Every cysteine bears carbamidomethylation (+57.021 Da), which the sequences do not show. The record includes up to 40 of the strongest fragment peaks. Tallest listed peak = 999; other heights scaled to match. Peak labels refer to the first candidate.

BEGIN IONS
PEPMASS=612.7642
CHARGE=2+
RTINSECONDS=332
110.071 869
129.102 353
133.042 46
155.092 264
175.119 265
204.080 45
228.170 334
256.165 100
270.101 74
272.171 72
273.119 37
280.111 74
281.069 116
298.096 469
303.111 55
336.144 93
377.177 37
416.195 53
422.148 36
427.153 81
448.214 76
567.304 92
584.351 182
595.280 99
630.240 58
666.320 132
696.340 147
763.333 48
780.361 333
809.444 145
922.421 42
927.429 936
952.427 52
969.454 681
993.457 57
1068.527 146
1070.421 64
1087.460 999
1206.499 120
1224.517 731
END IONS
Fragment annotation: 175.119 = y1+ +R; 377.177 = y3+ +SD; 448.214 = y4+ +A; 595.280 = y5+ +F; 666.320 = y6+ +A; 780.361 = y7+ +N; 927.429 = y8+ +F; 1087.460 = y9+ +C; 298.096 = b2+ +HC; 630.240 = b5+ +FNA; 273.119 = y2-NH3+; 763.333 = y7-NH3+; 427.153 = b3-H2O+; 270.101 = a2+; 1224.517 = precursor+; 422.148 = CFN internal; 110.071 = immonium H; 133.042 = immonium C(cam)
Call: HCFNAFASDR
Certainty: 99%
Mods: only the fixed ones
Molecular formula: C52H73N17O16S
Error: -0.3 ppm
Bond coverage: 8 of 9
Observed mass: 1223.514 Da
Order not shown by the fragments: S8-D9

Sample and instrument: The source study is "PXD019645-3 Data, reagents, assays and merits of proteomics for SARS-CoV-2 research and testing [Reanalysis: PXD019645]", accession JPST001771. Recorded for this sample: material: cells. Proteins were cut into peptides with trypsin. Tandem mass spectra were obtained on Orbitrap Fusion Lumos.